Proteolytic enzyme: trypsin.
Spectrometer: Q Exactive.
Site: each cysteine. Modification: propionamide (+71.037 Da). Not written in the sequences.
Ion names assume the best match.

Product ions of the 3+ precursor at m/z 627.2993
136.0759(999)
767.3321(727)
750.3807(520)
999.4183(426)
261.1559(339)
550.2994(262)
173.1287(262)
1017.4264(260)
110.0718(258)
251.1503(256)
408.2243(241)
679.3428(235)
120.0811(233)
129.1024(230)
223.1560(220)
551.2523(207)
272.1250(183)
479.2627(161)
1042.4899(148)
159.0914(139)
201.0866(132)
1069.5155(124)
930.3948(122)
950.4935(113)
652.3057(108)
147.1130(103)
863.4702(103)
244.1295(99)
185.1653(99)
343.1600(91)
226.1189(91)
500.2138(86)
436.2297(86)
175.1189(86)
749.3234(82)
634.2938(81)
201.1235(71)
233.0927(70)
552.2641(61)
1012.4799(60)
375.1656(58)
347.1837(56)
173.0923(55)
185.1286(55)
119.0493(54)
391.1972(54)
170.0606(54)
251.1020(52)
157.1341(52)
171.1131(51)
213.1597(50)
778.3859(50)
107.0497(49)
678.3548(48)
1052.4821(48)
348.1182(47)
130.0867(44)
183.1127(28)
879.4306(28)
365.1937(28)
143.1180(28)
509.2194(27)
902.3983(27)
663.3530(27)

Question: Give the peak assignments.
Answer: y1 147.1130, y2 261.1559, y3 408.2243, y4 479.2627, y5 550.2994, y6 679.3428, y7 750.3807, y8 863.4702, y9 950.4935, b2 251.1503, b3 365.1937, b4 436.2297, b5 551.2523, b6 652.3057, b7 767.3321, b8 930.3948, b9 1017.4264, b9++ 509.2194, y1-H2O 129.1024, y1-NH3 130.0867, y2-NH3 244.1295, y3-NH3 391.1972, b3-H2O 347.1837, b6-H2O 634.2938, b7-H2O 749.3234, b7-H2O++ 375.1656, b9-H2O 999.4183, b9-H2O++ 500.2138, a2 223.1560, a8 902.3983, int. IA-CO 157.1341, int. AE-CO 173.0923, int. SI-CO 173.1287, int. SI-H2O 183.1127, int. IA 185.1286, int. AE 201.0866, int. SI 201.1235, int. YS-H2O 233.0927, int. YS 251.1020, int. AEA 272.1250, int. AEAA 343.1600, imm. H 110.0718, imm. F 120.0811, imm. Y 136.0759

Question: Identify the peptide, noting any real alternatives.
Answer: HINADTDYSIAEAAFNK, 99%

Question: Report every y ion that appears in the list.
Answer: y1, y2, y3, y4, y5, y6, y7, y8 and y9.

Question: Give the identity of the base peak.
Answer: The peak at m/z 136.0759 is assigned to imm. Y, which represents the immonium ion of tyrosine.

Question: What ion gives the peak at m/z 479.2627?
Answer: m/z 479.2627 is assigned as y4, that is, the last 4 residues (AFNK), charge 1+.